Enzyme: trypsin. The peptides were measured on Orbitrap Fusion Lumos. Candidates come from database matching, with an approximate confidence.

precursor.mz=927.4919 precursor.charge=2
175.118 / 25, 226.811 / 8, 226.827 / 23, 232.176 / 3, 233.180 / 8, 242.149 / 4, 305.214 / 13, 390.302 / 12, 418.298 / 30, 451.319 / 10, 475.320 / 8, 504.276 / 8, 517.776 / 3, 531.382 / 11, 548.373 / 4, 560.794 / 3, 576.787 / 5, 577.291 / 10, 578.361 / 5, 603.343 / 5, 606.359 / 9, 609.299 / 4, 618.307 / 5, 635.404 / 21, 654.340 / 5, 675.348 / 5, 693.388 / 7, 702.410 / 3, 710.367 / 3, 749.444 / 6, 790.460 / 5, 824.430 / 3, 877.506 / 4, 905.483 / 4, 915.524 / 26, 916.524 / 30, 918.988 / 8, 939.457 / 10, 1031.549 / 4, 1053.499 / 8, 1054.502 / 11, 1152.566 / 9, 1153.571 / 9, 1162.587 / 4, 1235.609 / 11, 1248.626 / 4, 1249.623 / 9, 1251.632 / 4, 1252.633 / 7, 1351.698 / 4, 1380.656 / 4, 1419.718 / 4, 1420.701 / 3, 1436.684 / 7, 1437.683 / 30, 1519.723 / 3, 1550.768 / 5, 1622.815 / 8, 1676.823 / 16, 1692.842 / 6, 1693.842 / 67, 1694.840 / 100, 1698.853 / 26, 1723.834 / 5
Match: (+304.21)-LGMSMDNVVVTLDR
Confidence: confident
Modified residues: a TMTpro tag on the N-terminus
Molecular formula: C72[13C]7H137N19[15N]2O25S2
Monoisotopic mass: 1852.9711 Da
Backbone bonds with an ion: 11 of 13
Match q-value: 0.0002
Neutral mass: 1852.969 Da
Fragment assignments: 175.118 -> y(1) | 305.214 -> tag ion | 390.302 -> a(1) | 418.298 -> b(1) | 475.320 -> b(2) | 504.276 -> y(4) | 578.361 -> a(3) | 603.343 -> y(5) | 606.359 -> b(3) | 693.388 -> b(4) | 702.410 -> y(6) | 824.430 -> b(5) | 915.524 -> y(8) | 939.457 -> b(6) | 1053.499 -> b(7) | 1054.502 -> b(7)+i | 1152.566 -> b(8) | 1153.571 -> b(8)+i | 1248.626 -> y(11) | 1251.632 -> b(9) | 1436.684 -> y(13)